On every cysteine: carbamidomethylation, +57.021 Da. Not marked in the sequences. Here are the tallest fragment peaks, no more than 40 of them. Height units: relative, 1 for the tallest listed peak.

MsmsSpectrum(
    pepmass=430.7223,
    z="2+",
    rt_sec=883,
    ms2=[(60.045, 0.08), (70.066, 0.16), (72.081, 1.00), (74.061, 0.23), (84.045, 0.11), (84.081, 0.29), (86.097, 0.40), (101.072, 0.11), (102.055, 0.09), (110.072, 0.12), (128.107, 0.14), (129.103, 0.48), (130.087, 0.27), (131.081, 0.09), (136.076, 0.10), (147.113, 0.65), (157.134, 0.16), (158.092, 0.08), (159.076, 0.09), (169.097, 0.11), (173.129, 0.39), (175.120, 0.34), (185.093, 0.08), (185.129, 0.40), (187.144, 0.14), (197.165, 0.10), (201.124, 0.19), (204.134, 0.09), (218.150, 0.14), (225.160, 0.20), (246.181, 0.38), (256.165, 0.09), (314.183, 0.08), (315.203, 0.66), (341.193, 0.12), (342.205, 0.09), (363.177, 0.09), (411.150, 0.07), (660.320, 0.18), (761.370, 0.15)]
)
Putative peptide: VTTEDPAK - 98%
Mods: none
Calculated mass: 859.4287 Da
Precursor mass error: +1.5 ppm
Explained intensity: 58%
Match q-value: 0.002
Protein's organism: Caenorhabditis elegans
Neutral mass: 859.430 Da
Order not fixed by the main ion series: T3-D5
Identified fragments: 70.066 immonium P; 72.081 immonium V; 74.061 immonium T; 84.045 immonium E-H2O; 84.081 immonium K-NH3; 102.055 immonium E; 129.103 y1-H2O; 130.087 y1-NH3; 147.113 y1; 169.097 internal PA; 173.129 a2; 201.124 b2; 218.150 y2; 315.203 y3; 660.320 y6; 761.370 y7

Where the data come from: The study covers Caenorhabditis elegans and Homo sapiens. Protease for the digest: trypsin. Setup: Q Exactive HF, HCD.